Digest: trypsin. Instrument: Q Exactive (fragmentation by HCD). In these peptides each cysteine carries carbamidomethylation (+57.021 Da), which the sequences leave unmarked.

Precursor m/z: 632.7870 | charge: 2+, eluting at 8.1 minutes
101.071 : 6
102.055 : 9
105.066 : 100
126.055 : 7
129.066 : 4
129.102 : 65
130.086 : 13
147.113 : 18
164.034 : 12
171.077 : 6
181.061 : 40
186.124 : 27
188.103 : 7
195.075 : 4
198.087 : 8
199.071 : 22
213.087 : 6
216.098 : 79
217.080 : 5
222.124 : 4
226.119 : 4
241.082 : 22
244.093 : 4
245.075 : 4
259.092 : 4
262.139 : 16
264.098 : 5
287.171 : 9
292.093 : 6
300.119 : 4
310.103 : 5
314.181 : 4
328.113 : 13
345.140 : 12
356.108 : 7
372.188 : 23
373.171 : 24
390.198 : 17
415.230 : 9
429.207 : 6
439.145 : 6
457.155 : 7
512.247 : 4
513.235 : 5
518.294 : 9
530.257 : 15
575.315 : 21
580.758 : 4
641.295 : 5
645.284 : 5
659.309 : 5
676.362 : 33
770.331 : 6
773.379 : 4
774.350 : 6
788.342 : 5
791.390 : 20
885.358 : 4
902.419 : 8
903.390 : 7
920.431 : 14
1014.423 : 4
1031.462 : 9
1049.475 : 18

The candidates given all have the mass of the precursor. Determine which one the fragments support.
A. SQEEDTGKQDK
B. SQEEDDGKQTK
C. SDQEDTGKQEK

SQEEDTGKQDK, candidate A. Matched b and y ions stand at 11 for A, 7 for B and 1 for C.

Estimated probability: 0.99
Peak labels: 101.071 -> imm. Q; 102.055 -> imm. E; 129.102 -> y1-H2O; 130.086 -> y1-NH3; 147.113 -> y1; 186.124 -> internal GK; 188.103 -> a2; 198.087 -> b2-H2O; 199.071 -> b2-NH3; 216.098 -> b2; 217.080 -> internal DT; 241.082 -> internal EE-H2O; 244.093 -> internal QD; 245.075 -> internal ED; 259.092 -> internal EE; 262.139 -> y2; 287.171 -> internal TGK; 314.181 -> internal GKQ; 328.113 -> b3-NH3; 345.140 -> b3; 372.188 -> y3-H2O; 373.171 -> y3-NH3; 390.198 -> y3; 415.230 -> internal TGKQ; 429.207 -> internal GKQD; 457.155 -> b4-NH3; 518.294 -> y4; 575.315 -> y5; 580.758 -> y10-NH3^2; 676.362 -> y6; 773.379 -> y7-H2O; 791.390 -> y7; 902.419 -> y8-H2O; 920.431 -> y8; 1031.462 -> y9-H2O; 1049.475 -> y9